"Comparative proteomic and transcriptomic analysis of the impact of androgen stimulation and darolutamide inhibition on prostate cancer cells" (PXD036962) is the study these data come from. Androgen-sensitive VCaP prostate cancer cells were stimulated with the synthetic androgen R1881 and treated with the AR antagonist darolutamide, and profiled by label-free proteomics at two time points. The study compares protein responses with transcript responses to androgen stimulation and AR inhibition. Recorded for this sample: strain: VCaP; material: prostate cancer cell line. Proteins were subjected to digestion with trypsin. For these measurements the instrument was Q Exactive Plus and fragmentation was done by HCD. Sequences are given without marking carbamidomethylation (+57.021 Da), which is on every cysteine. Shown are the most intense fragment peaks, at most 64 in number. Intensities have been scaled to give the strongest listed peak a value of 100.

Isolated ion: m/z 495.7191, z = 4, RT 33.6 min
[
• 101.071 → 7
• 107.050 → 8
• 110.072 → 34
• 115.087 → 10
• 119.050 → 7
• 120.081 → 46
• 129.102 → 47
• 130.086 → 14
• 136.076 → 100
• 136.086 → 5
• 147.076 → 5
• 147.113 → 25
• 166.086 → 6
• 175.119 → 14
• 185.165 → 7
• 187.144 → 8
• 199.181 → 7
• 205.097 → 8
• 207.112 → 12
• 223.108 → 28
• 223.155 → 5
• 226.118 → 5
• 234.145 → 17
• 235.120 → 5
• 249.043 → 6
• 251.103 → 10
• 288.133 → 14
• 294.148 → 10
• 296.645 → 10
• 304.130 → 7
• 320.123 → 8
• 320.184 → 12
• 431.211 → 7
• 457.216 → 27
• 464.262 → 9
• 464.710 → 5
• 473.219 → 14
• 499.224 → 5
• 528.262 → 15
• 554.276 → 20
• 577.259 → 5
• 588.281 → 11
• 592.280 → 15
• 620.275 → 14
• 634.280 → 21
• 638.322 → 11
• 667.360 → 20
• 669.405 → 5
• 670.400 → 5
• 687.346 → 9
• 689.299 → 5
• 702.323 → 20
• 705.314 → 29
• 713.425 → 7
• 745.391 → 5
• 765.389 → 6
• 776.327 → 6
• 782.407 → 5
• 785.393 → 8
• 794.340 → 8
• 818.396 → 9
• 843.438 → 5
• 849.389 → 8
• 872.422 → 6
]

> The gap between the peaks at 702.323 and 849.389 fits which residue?
For a gap of 147.066, the match is phenylalanine (F), with residue mass 147.068.

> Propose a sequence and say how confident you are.
1. GRENYSSYSSFSSPHM[Oxidation]K	0.99

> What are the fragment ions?
147.113  y1
294.148  y2
431.211  y3
528.262  y4
702.323  y6
849.389  y7
457.216  b4
620.275  b5
794.340  b7
129.102  y1-H2O
130.086  y1-NH3
464.262  y4-CH4SO
638.322  y6-CH4SO
785.393  y7-CH4SO
872.422  y8-CH4SO
689.299  b6-H2O
776.327  b7-H2O
592.280  a5
110.072  H immonium
120.081  F immonium
136.076  Y immonium